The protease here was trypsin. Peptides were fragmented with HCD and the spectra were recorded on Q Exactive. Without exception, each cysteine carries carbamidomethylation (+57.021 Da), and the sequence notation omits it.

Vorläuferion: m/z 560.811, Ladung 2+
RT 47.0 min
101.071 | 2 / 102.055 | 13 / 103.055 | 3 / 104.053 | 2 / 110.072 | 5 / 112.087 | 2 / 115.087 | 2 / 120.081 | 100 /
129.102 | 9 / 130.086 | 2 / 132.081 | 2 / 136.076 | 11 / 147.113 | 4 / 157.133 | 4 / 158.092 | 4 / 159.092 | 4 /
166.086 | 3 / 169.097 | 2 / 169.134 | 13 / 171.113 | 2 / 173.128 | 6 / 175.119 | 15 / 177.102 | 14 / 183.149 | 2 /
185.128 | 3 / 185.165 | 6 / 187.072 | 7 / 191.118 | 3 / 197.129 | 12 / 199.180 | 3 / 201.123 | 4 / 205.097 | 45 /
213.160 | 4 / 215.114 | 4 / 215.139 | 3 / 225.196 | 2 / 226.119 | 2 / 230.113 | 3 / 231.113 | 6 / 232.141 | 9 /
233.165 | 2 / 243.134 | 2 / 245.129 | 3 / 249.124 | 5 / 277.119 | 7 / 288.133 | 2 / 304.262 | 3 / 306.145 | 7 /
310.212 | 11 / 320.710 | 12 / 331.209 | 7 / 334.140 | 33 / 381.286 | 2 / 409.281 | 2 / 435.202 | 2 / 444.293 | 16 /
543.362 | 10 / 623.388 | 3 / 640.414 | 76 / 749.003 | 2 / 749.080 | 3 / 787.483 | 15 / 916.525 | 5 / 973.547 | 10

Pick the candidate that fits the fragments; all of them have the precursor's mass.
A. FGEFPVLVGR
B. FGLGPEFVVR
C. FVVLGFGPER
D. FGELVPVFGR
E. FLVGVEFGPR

A
Match counts for b and y ions: 12 for A, 4 for B, 2 for C, 7 for D and 2 for E.

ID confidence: 99%
Annotation: 102.055 [immonium E]; 112.087 [immonium R-NH3]; 120.081 [immonium F]; 158.092 [y1-NH3+]; 169.134 [int. PV-CO]; 175.119 [y1+]; 177.102 [a2+]; 185.165 [int. VL-CO]; 187.072 [int. GE]; 197.129 [int. PV]; 205.097 [b2+]; 213.160 [int. VL]; 215.114 [y2-NH3+]; 232.141 [y2+]; 245.129 [int. FP]; 249.124 [int. EF-CO]; 277.119 [int. EF]; 306.145 [a3+]; 310.212 [int. PVL]; 320.710 [y6++]; 331.209 [y3+]; 334.140 [b3+]; 409.281 [int. PVLV]; 444.293 [y4+]; 543.362 [y5+]; 623.388 [y6-NH3+]; 640.414 [y6+]; 787.483 [y7+]; 916.525 [y8+]; 973.547 [y9+]